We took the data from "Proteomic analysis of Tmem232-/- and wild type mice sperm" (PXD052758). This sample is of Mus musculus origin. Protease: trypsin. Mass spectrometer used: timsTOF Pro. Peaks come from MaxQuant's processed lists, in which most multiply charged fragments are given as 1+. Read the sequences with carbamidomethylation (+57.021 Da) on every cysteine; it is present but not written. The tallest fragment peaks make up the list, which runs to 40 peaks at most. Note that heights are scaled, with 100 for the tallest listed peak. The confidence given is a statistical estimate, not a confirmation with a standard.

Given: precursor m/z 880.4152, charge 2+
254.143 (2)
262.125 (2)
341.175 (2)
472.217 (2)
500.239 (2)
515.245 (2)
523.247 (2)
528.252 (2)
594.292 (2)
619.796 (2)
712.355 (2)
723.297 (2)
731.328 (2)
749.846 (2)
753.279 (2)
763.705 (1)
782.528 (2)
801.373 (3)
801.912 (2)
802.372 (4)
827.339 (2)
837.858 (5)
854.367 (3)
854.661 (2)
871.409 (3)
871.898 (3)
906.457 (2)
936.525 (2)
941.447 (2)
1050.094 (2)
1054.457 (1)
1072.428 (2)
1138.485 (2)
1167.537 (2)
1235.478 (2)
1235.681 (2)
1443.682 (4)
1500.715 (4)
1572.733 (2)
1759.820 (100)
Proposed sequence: TSAGHEDGVAQLASSMAK, probability 90%
PTMs: none; Mass error: -2.7 ppm; Share of listed intensity explained: 66%; Backbone bonds with an ion: 5 of 17; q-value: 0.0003; Source protein: Maestro heat-like repeat-containing protein family member 1 (Mroh1, E0CZ22); Position in protein: 1296-1313; Neutral mass: 1758.816 Da; Residues whose order the peaks leave open: T1-A3, H5-V9, A10-L12, S14-K18
Fragment assignments: 523.247 [y5+] | 594.292 [y6+] | 854.367 [b9+] | 871.409 [prec-H2O++] | 871.898 [prec-NH3++] | 906.457 [y9+] | 1443.682 [y14+] | 1500.715 [y15+] | 1759.820 [prec+]